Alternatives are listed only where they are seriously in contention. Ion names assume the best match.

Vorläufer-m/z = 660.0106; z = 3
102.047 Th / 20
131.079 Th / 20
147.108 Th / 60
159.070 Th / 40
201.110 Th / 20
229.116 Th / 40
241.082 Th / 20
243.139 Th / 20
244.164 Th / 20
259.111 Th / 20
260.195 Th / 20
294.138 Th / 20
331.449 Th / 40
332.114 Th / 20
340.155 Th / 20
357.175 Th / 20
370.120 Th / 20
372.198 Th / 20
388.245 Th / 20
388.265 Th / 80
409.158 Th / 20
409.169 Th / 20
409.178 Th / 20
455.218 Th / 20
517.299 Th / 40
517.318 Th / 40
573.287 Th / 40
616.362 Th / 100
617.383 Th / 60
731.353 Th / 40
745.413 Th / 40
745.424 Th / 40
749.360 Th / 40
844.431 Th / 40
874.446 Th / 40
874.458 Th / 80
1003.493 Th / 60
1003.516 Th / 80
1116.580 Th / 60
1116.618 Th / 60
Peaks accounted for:
m/z 260.20: y2
m/z 517.30: y5
m/z 616.36: y6
m/z 745.41: y7
m/z 874.45: y8
m/z 1003.49: y9
m/z 1116.58: y10
m/z 749.36: b8
m/z 844.43: b9-H2O
m/z 131.08: a2
m/z 357.18: internal AGLD
Call: SAGLDFSAILEEEVEGALK
P(correct): 0.90
Next best: none
Modified residues: none | Elemental formula: C87H140N20O32 | Monoisotopic mass: 1976.9943 Da | Precursor error: +7.9 ppm | Matched intensity: 32% | Source protein: Nop domain-containing protein (CHLRE_10g441400v5, A0A2K3DAI9) | Location: 216-234 | Measured neutral mass: 1977.010 Da | Order not shown by the fragments: S1-A8, E15-A17, L18-K19

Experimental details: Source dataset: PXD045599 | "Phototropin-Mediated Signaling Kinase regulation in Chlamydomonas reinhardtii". The origin of the sample is Chlamydomonas reinhardtii. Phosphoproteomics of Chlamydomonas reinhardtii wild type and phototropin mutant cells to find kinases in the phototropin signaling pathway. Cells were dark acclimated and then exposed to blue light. Peptides were generated by digestion with trypsin. Note that the instrument was TripleTOF 5600.